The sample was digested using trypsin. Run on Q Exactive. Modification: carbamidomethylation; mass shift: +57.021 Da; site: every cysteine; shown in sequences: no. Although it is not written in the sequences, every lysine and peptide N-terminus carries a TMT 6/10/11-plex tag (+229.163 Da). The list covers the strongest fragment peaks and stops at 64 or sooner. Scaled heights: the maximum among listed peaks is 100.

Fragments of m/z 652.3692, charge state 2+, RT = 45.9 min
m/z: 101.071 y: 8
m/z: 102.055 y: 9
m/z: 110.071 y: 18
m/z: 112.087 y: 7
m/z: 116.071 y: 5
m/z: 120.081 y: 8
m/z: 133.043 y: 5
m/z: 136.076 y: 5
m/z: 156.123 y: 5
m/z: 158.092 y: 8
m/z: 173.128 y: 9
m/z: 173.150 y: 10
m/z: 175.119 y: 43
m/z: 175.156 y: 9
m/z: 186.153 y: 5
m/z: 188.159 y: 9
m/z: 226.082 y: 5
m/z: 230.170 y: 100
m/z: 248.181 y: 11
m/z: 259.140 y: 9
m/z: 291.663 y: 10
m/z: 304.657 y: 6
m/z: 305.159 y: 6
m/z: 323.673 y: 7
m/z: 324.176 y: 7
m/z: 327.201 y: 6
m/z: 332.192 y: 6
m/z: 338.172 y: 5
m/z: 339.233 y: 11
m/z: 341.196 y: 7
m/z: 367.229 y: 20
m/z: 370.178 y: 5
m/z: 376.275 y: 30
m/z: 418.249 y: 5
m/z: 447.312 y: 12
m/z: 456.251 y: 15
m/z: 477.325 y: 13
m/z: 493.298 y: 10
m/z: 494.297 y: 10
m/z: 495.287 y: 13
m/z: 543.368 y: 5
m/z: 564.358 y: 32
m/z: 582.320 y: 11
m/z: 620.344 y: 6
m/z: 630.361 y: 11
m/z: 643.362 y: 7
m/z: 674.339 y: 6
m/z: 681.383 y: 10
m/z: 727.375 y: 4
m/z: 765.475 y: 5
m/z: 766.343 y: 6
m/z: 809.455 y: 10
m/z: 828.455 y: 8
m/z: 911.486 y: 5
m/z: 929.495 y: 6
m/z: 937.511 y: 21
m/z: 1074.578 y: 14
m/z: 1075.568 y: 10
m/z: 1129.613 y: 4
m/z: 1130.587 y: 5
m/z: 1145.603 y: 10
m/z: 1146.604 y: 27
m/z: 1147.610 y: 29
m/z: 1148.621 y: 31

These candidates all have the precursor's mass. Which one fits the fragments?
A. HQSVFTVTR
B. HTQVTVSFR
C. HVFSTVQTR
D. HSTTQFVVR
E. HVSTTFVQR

A
Series b and y, matched ions: 11 for A, 4 for B, 4 for C, 4 for D and 4 for E.

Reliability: 99%
Interpreted peaks: {"Q immonium": 101.07, "H immonium": 110.07, "R-NH3 immonium": 112.09, "F immonium": 120.08, "y1-NH3": 158.09, "y1": 175.12, "tag ion": 230.17, "y2-NH3": 259.14, "b4-H2O++": 332.19, "a1": 339.23, "b4++": 341.20, "b1": 367.23, "b6-H2O++": 456.25, "b2": 495.29, "b3": 582.32, "p-H2O++": 643.36, "b4": 681.38, "y7": 809.46, "b5": 828.46, "b6-H2O": 911.49, "b6": 929.50, "y8": 937.51, "b8": 1129.61}